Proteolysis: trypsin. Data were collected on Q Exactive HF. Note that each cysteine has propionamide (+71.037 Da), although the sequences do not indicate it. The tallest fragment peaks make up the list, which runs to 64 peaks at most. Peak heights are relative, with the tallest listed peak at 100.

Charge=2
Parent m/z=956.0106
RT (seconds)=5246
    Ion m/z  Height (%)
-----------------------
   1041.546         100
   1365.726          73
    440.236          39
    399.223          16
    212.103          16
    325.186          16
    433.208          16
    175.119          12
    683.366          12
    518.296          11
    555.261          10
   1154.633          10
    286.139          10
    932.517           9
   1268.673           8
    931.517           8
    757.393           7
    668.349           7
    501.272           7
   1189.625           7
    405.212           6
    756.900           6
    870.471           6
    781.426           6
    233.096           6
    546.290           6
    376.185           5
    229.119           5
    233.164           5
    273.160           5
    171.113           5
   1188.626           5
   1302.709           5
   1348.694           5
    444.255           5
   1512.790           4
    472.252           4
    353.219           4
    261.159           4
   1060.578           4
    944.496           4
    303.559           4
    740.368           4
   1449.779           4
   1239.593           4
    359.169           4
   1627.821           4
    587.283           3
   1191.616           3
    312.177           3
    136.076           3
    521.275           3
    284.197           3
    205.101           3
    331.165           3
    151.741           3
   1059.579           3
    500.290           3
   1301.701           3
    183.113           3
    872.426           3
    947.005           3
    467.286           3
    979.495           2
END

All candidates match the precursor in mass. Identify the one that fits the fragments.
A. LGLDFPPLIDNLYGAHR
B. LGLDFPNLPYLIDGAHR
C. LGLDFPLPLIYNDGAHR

B, peptide LGLDFPNLPYLIDGAHR.

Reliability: 0.99
Peak identities: 136.076 Imm-Y | 171.113 b2 | 175.119 y1 | 212.103 int(PN) | 229.119 int(LD) | 284.197 b3 | 286.139 int(GLD) | 312.177 y2 | 325.186 int(PNL) | 359.169 int(FPN) | 376.185 int(LDF) | 399.223 b4 | 433.208 int(GLDF) | 440.236 y4 | 472.252 int(FPNL) | 518.296 a5 | 521.275 y9++ | 546.290 b5 | 555.261 y5 | 668.349 y6 | 683.366 y12++ | 756.900 y13++ | 757.393 b7 | 781.426 y7 | 870.471 b8 | 944.496 y8 | 947.005 precursor-H2O++ | 1041.546 y9 | 1154.633 y10 | 1268.673 y11 | 1348.694 y12-NH3 | 1365.726 y12 | 1512.790 y13 | 1627.821 y14